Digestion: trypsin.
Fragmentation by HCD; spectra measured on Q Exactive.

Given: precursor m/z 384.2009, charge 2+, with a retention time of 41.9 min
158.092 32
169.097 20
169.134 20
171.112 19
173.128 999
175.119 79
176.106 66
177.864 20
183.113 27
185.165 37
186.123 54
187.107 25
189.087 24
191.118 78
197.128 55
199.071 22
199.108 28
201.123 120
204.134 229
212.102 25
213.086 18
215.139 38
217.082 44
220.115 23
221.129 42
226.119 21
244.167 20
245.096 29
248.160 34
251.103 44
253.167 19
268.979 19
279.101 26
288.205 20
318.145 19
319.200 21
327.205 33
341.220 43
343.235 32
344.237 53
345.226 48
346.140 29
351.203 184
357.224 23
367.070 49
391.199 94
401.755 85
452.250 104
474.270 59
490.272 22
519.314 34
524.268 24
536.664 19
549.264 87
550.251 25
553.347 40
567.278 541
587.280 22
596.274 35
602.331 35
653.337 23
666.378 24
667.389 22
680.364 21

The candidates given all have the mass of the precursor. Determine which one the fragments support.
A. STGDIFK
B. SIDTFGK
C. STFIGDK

B; SIDTFGK. b and y ions matched in the spectrum: 2 for A, 6 for B and 2 for C.

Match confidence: 99%
Peak annotations: a2 (173.128), b2-18 (183.113), y2-18 (186.123), y2-17 (187.107), internal DT-28 (189.087), internal DT-18 (199.071), b2 (201.123), y2 (204.134), internal DT (217.082), y3 (351.203), y4 (452.250), y5-18 (549.264), y5-17 (550.251), y5 (567.278), y6 (680.364)